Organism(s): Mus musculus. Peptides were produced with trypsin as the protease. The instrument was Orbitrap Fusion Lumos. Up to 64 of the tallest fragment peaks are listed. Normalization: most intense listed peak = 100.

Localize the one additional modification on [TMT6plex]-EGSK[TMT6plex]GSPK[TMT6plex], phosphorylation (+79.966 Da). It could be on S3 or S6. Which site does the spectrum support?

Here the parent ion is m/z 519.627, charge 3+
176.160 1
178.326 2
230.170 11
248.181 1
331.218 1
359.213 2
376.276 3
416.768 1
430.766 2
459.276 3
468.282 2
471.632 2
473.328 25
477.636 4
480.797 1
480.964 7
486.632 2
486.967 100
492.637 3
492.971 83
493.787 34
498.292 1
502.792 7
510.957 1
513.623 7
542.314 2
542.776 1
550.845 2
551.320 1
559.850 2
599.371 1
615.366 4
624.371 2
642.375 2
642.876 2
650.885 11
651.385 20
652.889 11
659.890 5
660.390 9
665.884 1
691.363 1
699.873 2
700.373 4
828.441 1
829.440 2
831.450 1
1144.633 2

Putting the modification on S6 matches b4++ at 430.766 and b5++ at 459.276; putting it on S3 does not. Modification site S6, peptide [TMT6plex]-EGSK[TMT6plex]GS[Phospho]PK[TMT6plex].

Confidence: 99%
Explained peaks:
y1+ 376.276
y2+ 473.328
b1+ 359.213
b4++ 430.766
b5++ 459.276
b6++ 542.776
y4-H3PO4+ 599.371
y7-H3PO4++ 550.845
b6-H3PO4++ 493.787
b7-H3PO4++ 542.314
a1+ 331.218
precursor-H3PO4+++ 486.967
precursor-H2O+++ 513.623
cleaved tag 230.170